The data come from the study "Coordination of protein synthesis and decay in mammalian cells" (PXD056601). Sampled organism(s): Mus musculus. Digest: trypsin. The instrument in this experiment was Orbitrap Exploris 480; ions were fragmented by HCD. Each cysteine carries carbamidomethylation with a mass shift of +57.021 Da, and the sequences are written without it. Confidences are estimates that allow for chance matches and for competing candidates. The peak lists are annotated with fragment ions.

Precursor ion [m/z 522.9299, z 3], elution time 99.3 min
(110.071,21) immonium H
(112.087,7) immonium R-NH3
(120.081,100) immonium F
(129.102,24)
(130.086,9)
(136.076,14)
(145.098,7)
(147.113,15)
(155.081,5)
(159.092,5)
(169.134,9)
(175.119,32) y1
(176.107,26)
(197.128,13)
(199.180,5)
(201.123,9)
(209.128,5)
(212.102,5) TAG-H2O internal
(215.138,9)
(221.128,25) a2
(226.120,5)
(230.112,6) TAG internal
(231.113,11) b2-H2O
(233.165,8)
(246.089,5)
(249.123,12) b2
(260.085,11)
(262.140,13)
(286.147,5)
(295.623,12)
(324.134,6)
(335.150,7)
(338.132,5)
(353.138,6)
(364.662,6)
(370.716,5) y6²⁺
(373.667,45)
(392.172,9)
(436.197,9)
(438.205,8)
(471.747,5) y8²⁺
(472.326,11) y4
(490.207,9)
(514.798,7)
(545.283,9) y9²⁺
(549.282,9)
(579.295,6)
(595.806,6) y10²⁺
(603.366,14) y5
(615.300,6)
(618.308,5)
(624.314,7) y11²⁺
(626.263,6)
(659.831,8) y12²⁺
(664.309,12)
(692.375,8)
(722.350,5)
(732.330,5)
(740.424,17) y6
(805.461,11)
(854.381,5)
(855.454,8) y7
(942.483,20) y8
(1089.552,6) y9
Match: FTAGTFSDHMALLR (firm)
Modified residues: none
Molecular formula: C70H107N19O20S
Precursor error: +1.2 ppm
Protein: 3'-5' RNA helicase YTHDC2 (Ythdc2, B2RR83)
Position in protein: 904-917
Organism: Mus musculus